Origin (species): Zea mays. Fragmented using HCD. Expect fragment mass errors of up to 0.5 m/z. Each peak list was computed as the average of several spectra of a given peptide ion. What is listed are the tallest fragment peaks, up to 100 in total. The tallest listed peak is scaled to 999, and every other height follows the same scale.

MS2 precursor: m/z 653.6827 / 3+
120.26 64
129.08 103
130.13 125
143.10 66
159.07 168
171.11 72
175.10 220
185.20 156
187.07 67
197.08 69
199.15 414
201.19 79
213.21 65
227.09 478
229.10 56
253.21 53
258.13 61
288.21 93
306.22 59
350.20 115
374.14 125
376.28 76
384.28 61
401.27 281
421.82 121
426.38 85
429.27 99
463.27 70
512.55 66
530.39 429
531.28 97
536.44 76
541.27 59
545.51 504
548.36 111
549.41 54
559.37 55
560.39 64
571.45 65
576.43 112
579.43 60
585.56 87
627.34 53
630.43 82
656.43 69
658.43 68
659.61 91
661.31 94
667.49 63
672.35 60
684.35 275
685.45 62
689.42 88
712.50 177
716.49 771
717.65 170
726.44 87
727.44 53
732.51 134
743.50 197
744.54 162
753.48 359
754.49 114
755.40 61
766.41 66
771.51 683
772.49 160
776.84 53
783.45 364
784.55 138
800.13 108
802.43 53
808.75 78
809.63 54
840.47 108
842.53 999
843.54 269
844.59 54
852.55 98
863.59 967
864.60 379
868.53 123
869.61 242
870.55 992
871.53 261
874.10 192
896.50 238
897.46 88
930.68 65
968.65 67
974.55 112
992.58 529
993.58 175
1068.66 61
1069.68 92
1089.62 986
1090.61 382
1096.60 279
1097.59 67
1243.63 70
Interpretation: VLGREESVPEFWELIR
Match probability: 99%
Modifications: none
Peak labels:
m/z 175.10: y1
m/z 288.21: y2
m/z 401.27: y3
m/z 201.19: y3^2
m/z 530.39: y4
m/z 716.49: y5
m/z 863.59: y6
m/z 992.58: y7
m/z 1089.62: y8
m/z 545.51: y8^2
m/z 874.10: y14^2
m/z 930.68: y15^2
m/z 213.21: b2
m/z 426.38: b4
m/z 684.35: b6
m/z 771.51: b7
m/z 870.55: b8
m/z 1096.60: b10
m/z 1243.63: b11
m/z 384.28: y3-NH3
m/z 974.55: y7-H2O
m/z 536.44: y8-H2O^2
m/z 667.49: b6-NH3
m/z 753.48: b7-H2O
m/z 852.55: b8-H2O
m/z 185.20: a2
m/z 656.43: a6
m/z 743.50: a7
m/z 120.26: Imm-F
m/z 159.07: Imm-W
m/z 531.28: y4 13C
m/z 685.45: b6 13C
m/z 717.65: y5 13C
m/z 754.49: b7-H2O 13C
m/z 772.49: b7 13C
m/z 864.60: y6 13C
m/z 871.53: b8 13C
m/z 993.58: y7 13C
m/z 1090.61: y8 13C
m/z 1097.59: b10 13C